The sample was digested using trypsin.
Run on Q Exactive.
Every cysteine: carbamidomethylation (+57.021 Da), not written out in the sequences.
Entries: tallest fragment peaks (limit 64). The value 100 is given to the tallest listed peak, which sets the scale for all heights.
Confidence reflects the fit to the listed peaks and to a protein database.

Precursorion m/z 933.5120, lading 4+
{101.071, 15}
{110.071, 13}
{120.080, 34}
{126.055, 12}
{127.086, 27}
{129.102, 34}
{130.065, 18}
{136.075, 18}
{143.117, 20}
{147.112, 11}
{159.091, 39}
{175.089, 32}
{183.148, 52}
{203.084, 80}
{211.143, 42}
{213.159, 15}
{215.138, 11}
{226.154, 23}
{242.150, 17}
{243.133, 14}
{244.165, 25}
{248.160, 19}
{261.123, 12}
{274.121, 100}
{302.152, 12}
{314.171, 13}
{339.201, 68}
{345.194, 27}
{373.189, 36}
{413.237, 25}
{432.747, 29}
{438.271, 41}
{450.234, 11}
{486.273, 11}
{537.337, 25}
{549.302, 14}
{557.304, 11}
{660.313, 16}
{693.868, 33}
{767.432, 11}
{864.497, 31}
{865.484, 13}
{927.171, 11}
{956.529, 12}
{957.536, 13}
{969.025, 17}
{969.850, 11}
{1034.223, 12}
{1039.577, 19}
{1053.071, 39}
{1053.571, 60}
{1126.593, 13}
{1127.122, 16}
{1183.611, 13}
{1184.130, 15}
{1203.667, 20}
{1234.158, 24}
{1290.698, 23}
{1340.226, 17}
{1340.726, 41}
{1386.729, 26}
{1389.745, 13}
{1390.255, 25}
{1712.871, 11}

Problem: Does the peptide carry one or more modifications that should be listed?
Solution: No modifications to list.

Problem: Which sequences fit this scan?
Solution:
- AMAVLEPLQVVITNFPAPKPLDIRVPNFPADETK - 0.99

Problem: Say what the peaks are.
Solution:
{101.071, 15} Imm-Q
{110.071, 13} unassigned
{120.080, 34} Imm-F
{126.055, 12} unassigned
{127.086, 27} unassigned
{129.102, 34} y1-H2O
{130.065, 18} unassigned
{136.075, 18} unassigned
{143.117, 20} unassigned
{147.112, 11} y1
{159.091, 39} unassigned
{175.089, 32} a2
{183.148, 52} unassigned
{203.084, 80} b2
{211.143, 42} unassigned
{213.159, 15} unassigned
{215.138, 11} unassigned
{226.154, 23} unassigned
{242.150, 17} unassigned
{243.133, 14} unassigned
{244.165, 25} unassigned
{248.160, 19} y2
{261.123, 12} unassigned
{274.121, 100} b3
{302.152, 12} int(MAV)
{314.171, 13} unassigned
{339.201, 68} int(PLQ)
{345.194, 27} a4
{373.189, 36} b4
{413.237, 25} int(AVLE)
{432.747, 29} unassigned
{438.271, 41} int(PLQV)
{450.234, 11} unassigned
{486.273, 11} b5
{537.337, 25} int(PLQVV)
{549.302, 14} unassigned
{557.304, 11} unassigned
{660.313, 16} y6
{693.868, 33} y12++
{767.432, 11} unassigned
{864.497, 31} unassigned
{865.484, 13} unassigned
{927.171, 11} unassigned
{956.529, 12} unassigned
{957.536, 13} unassigned
{969.025, 17} y17++
{969.850, 11} unassigned
{1034.223, 12} unassigned
{1039.577, 19} y28+++
{1053.071, 39} y19++
{1053.571, 60} y19++ iso1
{1126.593, 13} y20++
{1127.122, 16} unassigned
{1183.611, 13} y21++
{1184.130, 15} unassigned
{1203.667, 20} unassigned
{1234.158, 24} y22++
{1290.698, 23} y23++
{1340.226, 17} y24++
{1340.726, 41} y24++ iso1
{1386.729, 26} y12
{1389.745, 13} y25++
{1390.255, 25} y25++ iso1
{1712.871, 11} unassigned

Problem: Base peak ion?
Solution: The peak at m/z 274.121 comes from b3, that is, the first 3 residues (AMA), charge 1+.

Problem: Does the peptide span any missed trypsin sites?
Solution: 1, after R24.